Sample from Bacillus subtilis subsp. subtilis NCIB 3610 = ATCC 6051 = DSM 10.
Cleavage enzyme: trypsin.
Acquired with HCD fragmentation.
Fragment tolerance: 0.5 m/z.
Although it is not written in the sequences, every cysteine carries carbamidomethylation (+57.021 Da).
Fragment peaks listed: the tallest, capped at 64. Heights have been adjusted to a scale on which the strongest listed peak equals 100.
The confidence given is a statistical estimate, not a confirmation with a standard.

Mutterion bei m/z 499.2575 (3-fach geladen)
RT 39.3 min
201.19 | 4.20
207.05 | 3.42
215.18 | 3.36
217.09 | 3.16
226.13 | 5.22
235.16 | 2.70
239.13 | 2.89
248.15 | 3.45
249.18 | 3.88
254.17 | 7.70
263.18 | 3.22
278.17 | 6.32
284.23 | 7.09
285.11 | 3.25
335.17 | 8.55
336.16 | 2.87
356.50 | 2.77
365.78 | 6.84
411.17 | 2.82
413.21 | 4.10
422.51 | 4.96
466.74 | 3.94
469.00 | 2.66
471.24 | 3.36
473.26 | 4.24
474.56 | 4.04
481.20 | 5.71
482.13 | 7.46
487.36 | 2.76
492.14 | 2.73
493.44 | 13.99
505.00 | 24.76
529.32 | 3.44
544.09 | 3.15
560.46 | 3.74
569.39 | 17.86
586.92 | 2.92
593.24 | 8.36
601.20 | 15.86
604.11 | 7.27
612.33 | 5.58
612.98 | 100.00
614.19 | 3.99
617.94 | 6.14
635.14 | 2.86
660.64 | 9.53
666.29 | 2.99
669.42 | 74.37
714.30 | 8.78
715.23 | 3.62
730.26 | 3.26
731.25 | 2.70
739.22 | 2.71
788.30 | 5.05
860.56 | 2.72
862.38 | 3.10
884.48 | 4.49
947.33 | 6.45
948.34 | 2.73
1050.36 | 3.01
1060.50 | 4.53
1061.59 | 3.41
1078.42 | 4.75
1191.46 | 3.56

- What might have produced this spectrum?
  GTLSELREQFGMK, 0.99

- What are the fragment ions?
  y10++ at 612.98, y11++ at 669.42, y8++ at 505.00, y9++ at 569.39, b6+ at 601.20, prec-H2O+++ at 493.44, y11-H2O++ or y11-NH3++ at 660.64, y3+ at 335.17, y5-NH3+ at 593.24, b3-H2O+ at 254.17, y4+ at 482.13, y2+ at 278.17, y6+ at 739.22

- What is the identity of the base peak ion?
  The peak at m/z 612.98 is assigned to y10++, which represents the last 10 residues (SELREQFGMK), charge 2+.

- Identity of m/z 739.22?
  That peak, m/z 739.22, is y6+: the last 6 residues (EQFGMK), charge 1+.

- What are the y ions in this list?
  y2, y3, y4, y6, y8, y9, y10 and y11.